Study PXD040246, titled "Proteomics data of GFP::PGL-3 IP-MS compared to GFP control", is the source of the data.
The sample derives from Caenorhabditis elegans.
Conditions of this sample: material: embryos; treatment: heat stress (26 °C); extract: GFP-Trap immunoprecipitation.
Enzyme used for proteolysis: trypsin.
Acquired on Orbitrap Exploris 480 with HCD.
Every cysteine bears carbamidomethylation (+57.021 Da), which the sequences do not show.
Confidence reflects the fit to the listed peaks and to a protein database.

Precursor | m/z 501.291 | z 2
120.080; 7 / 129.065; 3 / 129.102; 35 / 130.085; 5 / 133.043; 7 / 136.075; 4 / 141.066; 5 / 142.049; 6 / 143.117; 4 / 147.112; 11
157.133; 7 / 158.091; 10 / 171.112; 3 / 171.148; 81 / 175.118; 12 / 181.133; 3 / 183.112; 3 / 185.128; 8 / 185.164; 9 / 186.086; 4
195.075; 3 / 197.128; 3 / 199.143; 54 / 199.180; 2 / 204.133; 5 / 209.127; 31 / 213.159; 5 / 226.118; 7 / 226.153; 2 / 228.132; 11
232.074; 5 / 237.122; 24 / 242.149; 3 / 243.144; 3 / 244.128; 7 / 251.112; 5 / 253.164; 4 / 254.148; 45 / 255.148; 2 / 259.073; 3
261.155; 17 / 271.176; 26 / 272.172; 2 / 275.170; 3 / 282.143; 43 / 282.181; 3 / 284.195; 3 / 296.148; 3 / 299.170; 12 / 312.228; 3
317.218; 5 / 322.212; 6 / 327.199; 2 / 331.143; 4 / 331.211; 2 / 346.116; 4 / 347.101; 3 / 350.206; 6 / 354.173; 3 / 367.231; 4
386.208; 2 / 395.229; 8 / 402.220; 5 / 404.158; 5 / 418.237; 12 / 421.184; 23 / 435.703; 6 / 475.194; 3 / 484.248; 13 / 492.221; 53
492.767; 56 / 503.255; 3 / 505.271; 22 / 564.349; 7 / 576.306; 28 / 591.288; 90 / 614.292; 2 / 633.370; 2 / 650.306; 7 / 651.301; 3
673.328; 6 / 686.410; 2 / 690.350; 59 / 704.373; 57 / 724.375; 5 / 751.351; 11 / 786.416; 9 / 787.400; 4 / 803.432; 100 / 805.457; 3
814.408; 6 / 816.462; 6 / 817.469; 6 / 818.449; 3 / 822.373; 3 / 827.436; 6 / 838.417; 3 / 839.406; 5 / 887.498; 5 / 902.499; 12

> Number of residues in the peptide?
10 amino acid residues.

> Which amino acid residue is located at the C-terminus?
R (arginine).

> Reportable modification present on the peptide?
Modifications to report: none.

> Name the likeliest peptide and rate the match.
  VVLNASSGVR [0.99]

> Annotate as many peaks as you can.
175.118 y1 | 331.211 y3 | 418.237 y4 | 505.271 y5 | 576.306 y6 | 690.350 y7 | 803.432 y8 | 402.220 y8^2 | 902.499 y9 | 199.143 b2 | 312.228 b3 | 158.091 y1-NH3 | 673.328 y7-NH3 | 786.416 y8-NH3 | 181.133 b2-H2O | 171.148 a2 | 226.118 SGV-H2O internal | 244.128 SGV internal | 299.170 LNA internal | 327.199 VLN internal